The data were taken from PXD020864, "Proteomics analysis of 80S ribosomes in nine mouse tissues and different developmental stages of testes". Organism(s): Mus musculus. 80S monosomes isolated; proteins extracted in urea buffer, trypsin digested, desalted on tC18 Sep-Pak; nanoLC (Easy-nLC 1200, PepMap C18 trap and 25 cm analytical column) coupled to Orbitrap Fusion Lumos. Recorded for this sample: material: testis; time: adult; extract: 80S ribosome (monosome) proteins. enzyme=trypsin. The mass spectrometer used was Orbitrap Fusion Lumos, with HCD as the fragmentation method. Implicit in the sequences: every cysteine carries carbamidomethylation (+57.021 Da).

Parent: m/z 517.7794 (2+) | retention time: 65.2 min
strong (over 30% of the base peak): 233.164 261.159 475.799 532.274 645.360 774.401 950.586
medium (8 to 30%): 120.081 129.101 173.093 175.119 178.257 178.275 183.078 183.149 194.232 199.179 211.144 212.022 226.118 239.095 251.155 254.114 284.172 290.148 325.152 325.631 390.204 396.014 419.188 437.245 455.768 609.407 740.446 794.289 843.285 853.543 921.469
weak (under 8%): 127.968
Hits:
1) LFEILEDR: very strong, 99%
Mods: none
Theoretical neutral mass: 1033.5444 Da
Share of listed intensity explained: 51%
Cleavages seen: 7 of 7
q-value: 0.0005
Source protein: E3 ubiquitin-protein ligase Trim36 (Trim36, Q80WG7)
Protein positions: 306-313
Order taken from the database: none
Fragment matches:
* 120.08 = imm F
* 175.12 = y1
* 233.16 = a2
* 261.16 = b2
* 290.15 = y2
* 390.20 = b3
* 419.19 = y3
* 532.27 = y4
* 645.36 = y5
* 774.40 = y6
* 921.47 = y7